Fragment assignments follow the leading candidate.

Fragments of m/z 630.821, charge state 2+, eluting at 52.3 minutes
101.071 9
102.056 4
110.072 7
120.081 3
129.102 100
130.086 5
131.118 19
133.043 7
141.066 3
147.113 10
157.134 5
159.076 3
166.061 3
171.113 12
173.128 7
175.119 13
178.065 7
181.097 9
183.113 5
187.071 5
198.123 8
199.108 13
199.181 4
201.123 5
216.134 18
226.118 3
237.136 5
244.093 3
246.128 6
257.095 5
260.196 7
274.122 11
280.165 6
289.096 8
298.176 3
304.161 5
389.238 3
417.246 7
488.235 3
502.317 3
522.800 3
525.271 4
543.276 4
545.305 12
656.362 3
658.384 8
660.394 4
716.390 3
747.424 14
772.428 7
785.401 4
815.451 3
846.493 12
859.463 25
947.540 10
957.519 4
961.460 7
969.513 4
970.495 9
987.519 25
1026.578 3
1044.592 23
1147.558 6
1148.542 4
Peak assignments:
mz,ion
175.12,y1
304.16,y2
417.25,y3
545.31,y4
658.38,y5
772.43,y6
859.46,y7
987.52,y8
1147.56,y9
274.12,b2
969.51,y8-H2O
970.50,y8-NH3
246.13,a2
101.07,imm Q
102.06,imm E
133.04,imm C(cam)
Rank 1: IC(cam)QSNLQLER
Match confidence: very high
Mods: carbamidomethylation on C2; Formula: C51H89N17O18S; Calculated monoisotopic mass: 1259.6292 Da; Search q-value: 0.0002; Source protein: Integrin alpha-7 (Itga7, Q61738); Observed mass: 1259.627 Da

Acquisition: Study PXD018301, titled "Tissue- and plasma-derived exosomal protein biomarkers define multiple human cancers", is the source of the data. Species in the dataset: Homo sapiens and Mus musculus. Recorded for this sample: strain: Pan02 (pancreatic cancer cell line); material: exosomes from cell culture supernatant; extract: sequential ultracentrifugation, tryptic digest. Digestion of the proteins employed trypsin. Fragmentation was carried out by HCD.